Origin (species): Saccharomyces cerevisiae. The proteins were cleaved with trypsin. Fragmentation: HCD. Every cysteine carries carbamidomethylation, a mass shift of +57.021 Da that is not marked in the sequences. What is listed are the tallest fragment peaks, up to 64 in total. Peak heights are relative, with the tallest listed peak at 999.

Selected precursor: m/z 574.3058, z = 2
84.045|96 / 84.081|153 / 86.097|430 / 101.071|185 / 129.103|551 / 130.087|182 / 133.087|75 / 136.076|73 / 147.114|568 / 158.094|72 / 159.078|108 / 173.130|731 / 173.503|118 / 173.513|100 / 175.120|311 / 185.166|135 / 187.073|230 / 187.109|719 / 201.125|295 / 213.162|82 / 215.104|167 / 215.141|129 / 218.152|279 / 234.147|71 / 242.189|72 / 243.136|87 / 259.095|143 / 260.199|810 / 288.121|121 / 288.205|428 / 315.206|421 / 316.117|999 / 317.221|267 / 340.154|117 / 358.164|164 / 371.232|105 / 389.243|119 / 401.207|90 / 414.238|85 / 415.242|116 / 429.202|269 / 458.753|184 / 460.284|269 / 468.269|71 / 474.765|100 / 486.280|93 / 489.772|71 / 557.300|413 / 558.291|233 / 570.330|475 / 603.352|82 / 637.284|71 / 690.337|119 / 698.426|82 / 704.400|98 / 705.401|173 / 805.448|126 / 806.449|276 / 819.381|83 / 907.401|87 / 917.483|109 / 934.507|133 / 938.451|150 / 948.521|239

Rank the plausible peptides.
#1 DVQTTTANGIK (99%)

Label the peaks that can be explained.
y1 = 147.114; y2 = 260.199; y3 = 317.221; y6 = 603.352; y7 = 704.400; y8 = 805.448; b2 = 215.104; y1-H2O = 129.103; y1-NH3 = 130.087; y2-H2O = 242.189; y4-NH3 = 414.238; a2 = 187.109; immonium Q-NH3 = 84.045; immonium K-NH3 = 84.081; immonium L/I = 86.097; immonium Q = 101.071

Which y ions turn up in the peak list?
y1, y2, y3, y6, y7 and y8.

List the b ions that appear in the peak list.
b2.

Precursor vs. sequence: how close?
With a calculated m/z of 574.3013, the error comes to +7.8 ppm.